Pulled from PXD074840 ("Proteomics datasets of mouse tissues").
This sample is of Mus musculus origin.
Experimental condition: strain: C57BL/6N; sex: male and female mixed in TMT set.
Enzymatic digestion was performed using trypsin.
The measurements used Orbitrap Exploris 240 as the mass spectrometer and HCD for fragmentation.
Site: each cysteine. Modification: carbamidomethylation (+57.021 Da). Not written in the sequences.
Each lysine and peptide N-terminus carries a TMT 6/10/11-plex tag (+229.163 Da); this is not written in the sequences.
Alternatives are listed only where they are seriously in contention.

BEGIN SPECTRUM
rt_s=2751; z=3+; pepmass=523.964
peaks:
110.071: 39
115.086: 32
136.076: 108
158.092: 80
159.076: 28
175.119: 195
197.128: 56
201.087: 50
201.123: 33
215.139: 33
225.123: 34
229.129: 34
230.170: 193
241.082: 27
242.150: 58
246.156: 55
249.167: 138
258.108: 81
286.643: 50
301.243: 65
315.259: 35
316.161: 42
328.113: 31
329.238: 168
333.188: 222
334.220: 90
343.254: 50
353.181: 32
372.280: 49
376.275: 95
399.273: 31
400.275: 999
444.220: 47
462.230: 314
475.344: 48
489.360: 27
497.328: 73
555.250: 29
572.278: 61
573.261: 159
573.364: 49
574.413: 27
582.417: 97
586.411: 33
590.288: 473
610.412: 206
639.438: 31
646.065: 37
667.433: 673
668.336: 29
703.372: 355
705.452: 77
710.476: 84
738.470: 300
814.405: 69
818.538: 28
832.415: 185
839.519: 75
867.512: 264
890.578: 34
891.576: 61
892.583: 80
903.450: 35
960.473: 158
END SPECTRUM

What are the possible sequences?
VAPLGAELQESAR (0.99)

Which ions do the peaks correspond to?
y1-NH3 at 158.092, int(SA) at 159.076, y1 at 175.119, int(AE) at 201.087, y2-NH3 at 229.129, intact tag at 230.170, int(LQ) at 242.150, y2 at 246.156, int(QE) at 258.108, y5-H2O(2+) at 286.643, a1 at 301.243, y3-NH3 at 316.161, b1 at 329.238, y3 at 333.188, a2 at 372.280, b2 at 400.275, y4-H2O at 444.220, y4 at 462.230, b3 at 497.328, y5-H2O at 572.278, y5-NH3 at 573.261, a4 at 582.417, y5 at 590.288, b4 at 610.412, a5 at 639.438, b5 at 667.433, y6 at 703.372, a6 at 710.476, b6 at 738.470, y7-H2O at 814.405, y7 at 832.415, a7 at 839.519, b7 at 867.512, y8 at 903.450, y9 at 960.473

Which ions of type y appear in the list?
y1, y2, y3, y4, y5, y6, y7, y8 and y9.

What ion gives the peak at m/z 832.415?
m/z 832.415 = y7; the last 7 residues (ELQESAR), charge 1+.

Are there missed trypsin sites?
Missed cleavages: none.